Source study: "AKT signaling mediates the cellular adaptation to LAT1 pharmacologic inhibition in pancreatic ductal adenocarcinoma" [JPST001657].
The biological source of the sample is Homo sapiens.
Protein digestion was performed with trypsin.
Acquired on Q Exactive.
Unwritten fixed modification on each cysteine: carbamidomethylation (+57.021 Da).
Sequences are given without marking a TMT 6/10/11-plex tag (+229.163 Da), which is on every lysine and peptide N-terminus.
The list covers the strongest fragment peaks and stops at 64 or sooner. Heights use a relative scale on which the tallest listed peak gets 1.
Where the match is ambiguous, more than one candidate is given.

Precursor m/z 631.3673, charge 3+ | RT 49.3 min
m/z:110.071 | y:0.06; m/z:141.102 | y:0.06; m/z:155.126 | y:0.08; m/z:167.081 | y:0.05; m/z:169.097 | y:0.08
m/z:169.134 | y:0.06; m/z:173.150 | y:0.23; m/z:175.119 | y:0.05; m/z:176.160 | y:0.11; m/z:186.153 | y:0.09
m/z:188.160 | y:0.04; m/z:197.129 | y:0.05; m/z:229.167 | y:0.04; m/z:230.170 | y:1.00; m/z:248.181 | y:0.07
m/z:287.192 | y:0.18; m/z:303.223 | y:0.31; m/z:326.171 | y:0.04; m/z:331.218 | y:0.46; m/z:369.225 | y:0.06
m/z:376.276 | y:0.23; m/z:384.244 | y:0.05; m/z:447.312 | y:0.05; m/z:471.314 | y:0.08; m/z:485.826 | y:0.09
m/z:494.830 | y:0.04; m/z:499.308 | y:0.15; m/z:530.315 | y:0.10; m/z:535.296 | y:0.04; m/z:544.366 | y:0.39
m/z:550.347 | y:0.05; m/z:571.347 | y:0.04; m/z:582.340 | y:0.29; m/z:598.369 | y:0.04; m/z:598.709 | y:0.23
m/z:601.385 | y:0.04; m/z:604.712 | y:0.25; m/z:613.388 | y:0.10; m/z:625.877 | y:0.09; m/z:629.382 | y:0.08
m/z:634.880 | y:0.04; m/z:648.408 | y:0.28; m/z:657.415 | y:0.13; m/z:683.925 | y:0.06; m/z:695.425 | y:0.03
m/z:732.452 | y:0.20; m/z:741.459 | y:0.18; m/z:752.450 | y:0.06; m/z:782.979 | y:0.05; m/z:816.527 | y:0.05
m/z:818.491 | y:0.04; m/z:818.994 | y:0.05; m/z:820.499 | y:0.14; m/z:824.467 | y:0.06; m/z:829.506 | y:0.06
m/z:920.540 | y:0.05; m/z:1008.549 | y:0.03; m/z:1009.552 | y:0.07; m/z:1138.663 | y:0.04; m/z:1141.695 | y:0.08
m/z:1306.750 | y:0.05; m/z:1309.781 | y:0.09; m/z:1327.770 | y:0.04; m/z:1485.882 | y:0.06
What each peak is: y1 +K at 376.276 | y2 +A at 447.312 | y3 +P at 544.366 | b1 +T at 331.218 | b3 +PA at 499.308 | b5 +PV at 695.425 | b6 +E at 824.467 | y4-H3PO4 at 613.388 | y5-H3PO4++ at 485.826 | y6-H3PO4++ at 550.347 | y8-H3PO4++ at 648.408 | y9-H3PO4++ at 683.925 | y10-H3PO4++ at 732.452 | b8-H3PO4++ at 625.877 | a1 at 303.223 | a3 at 471.314 | precursor-H3PO4+++ at 598.709 | int(PVE) at 326.171 | whole tag at 230.170
Hits: {"TPAPVEKS[+79.9663]PAK": "99%"}
Modified residues: phosphorylation on S8
Precursor mass error: +0.6 ppm
Explained intensity: 52%
Bonds covered: 7 of 10
Protein: Histone H1.5 (H1-5, P16401)
Protein positions: 11-21
Observed mass: 1891.080 Da
Cleavage: one end was not made by the enzyme
Residues whose order the peaks leave open: P2-A3, P4-V5, K7-S8